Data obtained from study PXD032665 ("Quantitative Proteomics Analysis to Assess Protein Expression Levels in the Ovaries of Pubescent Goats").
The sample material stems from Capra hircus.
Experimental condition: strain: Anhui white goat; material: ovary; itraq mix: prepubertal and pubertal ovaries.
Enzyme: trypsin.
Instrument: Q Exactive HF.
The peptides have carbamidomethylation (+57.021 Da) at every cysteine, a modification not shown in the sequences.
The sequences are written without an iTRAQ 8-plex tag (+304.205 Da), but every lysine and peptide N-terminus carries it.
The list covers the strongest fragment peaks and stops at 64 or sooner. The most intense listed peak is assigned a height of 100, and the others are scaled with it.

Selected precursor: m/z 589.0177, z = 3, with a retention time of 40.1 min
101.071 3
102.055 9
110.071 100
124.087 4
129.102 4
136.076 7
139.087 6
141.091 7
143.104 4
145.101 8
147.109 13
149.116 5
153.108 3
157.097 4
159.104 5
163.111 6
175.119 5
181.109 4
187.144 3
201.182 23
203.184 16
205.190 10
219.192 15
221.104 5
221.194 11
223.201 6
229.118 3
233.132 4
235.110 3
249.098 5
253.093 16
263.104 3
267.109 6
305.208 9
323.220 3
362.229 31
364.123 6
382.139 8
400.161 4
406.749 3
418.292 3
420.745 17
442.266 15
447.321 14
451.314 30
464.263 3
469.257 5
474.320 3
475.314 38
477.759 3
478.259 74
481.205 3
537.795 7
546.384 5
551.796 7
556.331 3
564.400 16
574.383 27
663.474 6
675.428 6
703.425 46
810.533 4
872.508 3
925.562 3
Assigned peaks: 102.055 Imm-E; 110.071 Imm-H; 229.118 internal VE; 249.098 internal EH-H2O; 253.093 internal HD; 267.109 internal EH; 362.229 b1; 400.161 internal HDF; 420.745 b5²⁺; 447.321 a2; 451.314 y1; 469.257 b6-H2O²⁺; 475.314 b2; 478.259 b6²⁺; 481.205 internal VEHD; 546.384 a3; 551.796 b7²⁺; 564.400 y2; 574.383 b3; 663.474 y3; 675.428 a4; 703.425 b4; 810.533 y4; 925.562 y5
Best hit: GIVEHDFVIK 99%
Modified residues: only the fixed ones; Monoisotopic mass: 1764.0395 Da; Error: -4.7 ppm; Intensity explained: 65%; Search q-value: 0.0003; Observed mass: 1764.031 Da